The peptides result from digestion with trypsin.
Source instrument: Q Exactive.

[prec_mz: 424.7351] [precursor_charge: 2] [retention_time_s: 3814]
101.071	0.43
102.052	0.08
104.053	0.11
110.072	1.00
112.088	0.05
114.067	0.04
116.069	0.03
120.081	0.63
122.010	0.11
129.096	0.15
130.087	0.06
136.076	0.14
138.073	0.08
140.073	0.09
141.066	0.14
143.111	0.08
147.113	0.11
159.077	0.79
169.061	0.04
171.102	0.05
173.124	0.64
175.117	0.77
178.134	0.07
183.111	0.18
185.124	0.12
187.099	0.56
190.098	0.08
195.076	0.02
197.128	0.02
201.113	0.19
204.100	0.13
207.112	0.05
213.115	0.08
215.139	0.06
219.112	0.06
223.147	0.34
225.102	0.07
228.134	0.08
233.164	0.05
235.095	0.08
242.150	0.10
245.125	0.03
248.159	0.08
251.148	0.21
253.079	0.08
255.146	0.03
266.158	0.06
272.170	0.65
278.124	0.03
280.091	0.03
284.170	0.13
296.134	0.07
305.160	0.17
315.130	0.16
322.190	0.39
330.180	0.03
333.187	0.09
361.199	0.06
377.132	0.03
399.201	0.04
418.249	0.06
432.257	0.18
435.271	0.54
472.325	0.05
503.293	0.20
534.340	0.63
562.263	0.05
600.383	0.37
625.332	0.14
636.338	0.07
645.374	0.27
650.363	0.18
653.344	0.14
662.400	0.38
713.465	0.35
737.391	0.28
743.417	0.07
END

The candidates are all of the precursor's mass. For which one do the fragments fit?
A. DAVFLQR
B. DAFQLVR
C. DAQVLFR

C: DAQVLFR.

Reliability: 98%
Fragment annotation:
immonium Q: 101.07
immonium R-17: 112.09
immonium F: 120.08
a2: 159.08
b2-18: 169.06
y1: 175.12
y2-17: 305.16
b3: 315.13
y2: 322.19
y3-17: 418.25
y3: 435.27
y4: 534.34
y5-17: 645.37
y5: 662.40